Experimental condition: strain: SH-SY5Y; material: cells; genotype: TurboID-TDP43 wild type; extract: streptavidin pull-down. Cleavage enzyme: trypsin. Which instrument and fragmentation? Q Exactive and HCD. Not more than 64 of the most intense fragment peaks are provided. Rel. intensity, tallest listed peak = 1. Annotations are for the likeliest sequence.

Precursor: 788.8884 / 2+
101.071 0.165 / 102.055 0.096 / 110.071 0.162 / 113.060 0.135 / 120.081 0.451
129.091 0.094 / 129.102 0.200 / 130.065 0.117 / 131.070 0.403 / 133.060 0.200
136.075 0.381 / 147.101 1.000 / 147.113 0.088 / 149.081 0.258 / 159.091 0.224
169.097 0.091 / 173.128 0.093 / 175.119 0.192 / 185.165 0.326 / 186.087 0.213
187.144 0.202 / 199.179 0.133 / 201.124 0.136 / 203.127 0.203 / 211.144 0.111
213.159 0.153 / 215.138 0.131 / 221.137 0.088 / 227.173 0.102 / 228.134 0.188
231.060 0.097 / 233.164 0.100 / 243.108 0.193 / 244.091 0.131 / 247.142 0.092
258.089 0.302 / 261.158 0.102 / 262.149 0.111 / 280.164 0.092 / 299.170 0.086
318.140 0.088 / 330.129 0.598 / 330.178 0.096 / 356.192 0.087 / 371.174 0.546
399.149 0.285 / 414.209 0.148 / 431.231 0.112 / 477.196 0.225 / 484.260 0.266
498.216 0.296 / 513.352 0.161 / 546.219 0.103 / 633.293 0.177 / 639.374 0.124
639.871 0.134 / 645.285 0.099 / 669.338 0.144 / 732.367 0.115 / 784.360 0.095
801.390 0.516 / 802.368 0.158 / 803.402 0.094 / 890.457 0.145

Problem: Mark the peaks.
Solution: 330.129: b3, 371.174: internal PC(+57.02)I, 801.390: y7, 120.081: imm(F), 484.260: internal PC(+57.02)IL, 477.196: b4, 133.060: y1, 243.108: y2-H2O, 101.071: imm(Q), 669.338: internal PC(+57.02)ILGQ, 244.091: y2-NH3, 231.060: b2, 784.360: y7-NH3, 318.140: y3, 299.170: internal LGQ

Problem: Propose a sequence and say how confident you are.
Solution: DDVFLSVPC(+57.02)ILGQN, 99%

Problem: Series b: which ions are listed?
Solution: b2, b3 and b4.